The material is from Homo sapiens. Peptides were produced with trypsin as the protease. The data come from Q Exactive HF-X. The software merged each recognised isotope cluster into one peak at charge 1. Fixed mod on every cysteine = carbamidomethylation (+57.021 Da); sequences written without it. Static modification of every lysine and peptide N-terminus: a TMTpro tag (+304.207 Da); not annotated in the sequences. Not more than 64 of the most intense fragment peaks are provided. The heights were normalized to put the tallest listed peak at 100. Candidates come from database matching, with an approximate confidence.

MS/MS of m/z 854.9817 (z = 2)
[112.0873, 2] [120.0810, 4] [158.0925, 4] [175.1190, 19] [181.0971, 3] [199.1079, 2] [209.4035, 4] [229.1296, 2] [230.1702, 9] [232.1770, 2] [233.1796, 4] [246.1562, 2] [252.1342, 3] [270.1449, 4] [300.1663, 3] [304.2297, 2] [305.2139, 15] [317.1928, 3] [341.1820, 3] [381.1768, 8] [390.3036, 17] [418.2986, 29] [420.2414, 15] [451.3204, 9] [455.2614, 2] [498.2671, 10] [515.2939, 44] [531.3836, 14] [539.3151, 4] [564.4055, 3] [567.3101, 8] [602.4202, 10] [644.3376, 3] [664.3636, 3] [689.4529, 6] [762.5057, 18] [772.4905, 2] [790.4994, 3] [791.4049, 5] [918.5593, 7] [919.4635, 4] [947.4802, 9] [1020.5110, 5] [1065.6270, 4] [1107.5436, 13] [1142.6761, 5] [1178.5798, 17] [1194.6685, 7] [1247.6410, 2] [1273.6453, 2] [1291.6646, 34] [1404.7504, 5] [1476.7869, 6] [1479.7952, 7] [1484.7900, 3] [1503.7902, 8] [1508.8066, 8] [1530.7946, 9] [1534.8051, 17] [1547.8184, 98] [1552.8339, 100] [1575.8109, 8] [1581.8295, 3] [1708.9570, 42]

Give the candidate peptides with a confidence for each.
ILASTQFEPTAAR (prob. 99%)

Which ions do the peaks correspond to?
- imm R-17, 112.09
- imm F, 120.08
- y1-17, 158.09
- y1, 175.12
- y2-17, 229.13
- y2, 246.16
- internal PTA-18, 252.13
- internal PTA, 270.14
- y3-17, 300.17
- intact tag, 305.21
- y3, 317.19
- internal PTAA, 341.18
- a1, 390.30
- b1, 418.30
- y5-17, 498.27
- y5, 515.29
- b2, 531.38
- b3, 602.42
- y6, 644.34
- b4, 689.45
- a5, 762.51
- b5-18, 772.49
- b5, 790.50
- y7, 791.40
- b6, 918.56
- y8, 919.46
- y9, 1020.51
- b7, 1065.63
- y10, 1107.54
- y11, 1178.58
- b8, 1194.67
- y12-18, 1273.65
- y12, 1291.66
- precursor, 1708.96

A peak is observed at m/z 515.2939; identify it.
The ion at m/z 515.2939 is y5, corresponding to the last 5 residues (PTAAR), charge 1+.

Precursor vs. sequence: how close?
The theoretical m/z is 854.9813, which gives an error of +0.5 ppm.